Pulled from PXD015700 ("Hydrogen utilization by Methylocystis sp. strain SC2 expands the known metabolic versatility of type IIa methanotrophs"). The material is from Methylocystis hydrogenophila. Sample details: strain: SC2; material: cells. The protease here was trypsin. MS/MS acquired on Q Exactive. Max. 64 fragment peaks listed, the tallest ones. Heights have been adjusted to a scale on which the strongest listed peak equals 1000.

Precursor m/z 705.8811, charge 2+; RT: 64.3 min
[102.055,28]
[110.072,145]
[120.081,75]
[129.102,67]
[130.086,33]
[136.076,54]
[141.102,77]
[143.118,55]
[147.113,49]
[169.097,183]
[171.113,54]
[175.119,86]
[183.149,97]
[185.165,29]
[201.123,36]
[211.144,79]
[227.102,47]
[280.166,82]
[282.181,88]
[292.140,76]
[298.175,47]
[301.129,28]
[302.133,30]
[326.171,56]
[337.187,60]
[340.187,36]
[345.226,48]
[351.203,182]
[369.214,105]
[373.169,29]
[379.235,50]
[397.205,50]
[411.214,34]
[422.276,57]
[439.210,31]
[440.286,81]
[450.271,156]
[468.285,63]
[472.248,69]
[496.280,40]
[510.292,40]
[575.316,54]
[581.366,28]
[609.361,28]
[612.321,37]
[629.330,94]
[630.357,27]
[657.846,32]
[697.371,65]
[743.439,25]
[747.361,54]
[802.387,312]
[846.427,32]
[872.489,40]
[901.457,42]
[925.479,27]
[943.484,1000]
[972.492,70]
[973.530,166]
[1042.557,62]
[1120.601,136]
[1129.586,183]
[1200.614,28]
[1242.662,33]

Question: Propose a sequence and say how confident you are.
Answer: APISVPVGDETLGR
Conf.: 0.99

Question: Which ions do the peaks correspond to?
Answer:
y9 943.48
b2 169.10
y11 1129.59
b4-H2O 351.20
b5-H2O 450.27
b4 369.21
int. PI-CO 183.15
b3 282.18
y1 175.12
int. PIS-H2O 280.17
a5 440.29
int. PI 211.14
a2 141.10
y9^2 472.25
precursor-NH3^2 697.37
b5 468.29
y10 1042.56
int. LG-CO 143.12
y5 575.32
int. LG 171.11
y7 747.36
y3 345.23
int. PIS 298.18
int. IS 201.12
y12 1242.66
y8 846.43
imm. E 102.06
y9-H2O 925.48

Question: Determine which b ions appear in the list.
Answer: b2, b3, b4 and b5.

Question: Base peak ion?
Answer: m/z 943.484 is identified as y9, representing the last 9 residues (PVGDETLGR), charge 1+.

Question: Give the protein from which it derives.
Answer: ATP synthase subunit beta (atpD, A0A3G8M5E6, Methylocystis rosea), residues 77 to 90.